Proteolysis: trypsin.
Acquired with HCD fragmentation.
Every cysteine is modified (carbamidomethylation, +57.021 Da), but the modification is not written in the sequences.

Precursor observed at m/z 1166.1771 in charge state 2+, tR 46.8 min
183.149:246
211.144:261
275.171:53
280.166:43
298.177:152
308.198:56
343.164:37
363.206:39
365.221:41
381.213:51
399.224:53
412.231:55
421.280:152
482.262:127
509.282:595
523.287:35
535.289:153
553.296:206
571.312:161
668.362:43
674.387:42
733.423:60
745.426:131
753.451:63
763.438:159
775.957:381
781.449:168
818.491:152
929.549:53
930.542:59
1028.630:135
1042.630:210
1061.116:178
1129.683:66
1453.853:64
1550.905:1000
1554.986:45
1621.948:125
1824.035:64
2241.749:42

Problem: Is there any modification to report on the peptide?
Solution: No, there is none to report.

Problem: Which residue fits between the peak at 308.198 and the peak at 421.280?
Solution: Here the gap is 113.082, a match for leucine or isoleucine (L/I) with its residue mass of 113.084.

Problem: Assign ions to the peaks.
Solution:
183.15  a2
211.14  b2
275.17  y2
280.17  internal PIS-18
298.18  internal PIS
308.20  b3
365.22  internal APPV
399.22  internal PIST
412.23  y3
421.28  b4
509.28  y4
523.29  internal PPVQT
571.31  internal PISTTA
753.45  a8
763.44  b8-18
775.96  y14^2
781.45  b8
818.49  y7
1028.63  y9
1061.12  y20^2
1129.68  y10
1453.85  y13
1550.91  y14
1621.95  y15
1824.04  y17

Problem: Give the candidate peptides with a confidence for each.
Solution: {"PIPISTTAPPVQTPLPVIPHQK": "99%"}

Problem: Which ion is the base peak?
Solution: The identity of the m/z 1550.905 peak is y14: the last 14 residues (PPVQTPLPVIPHQK), charge 1+.

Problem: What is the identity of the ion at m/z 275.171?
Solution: m/z 275.171 is labelled y2, which refers to the last 2 residues (QK), charge 1+.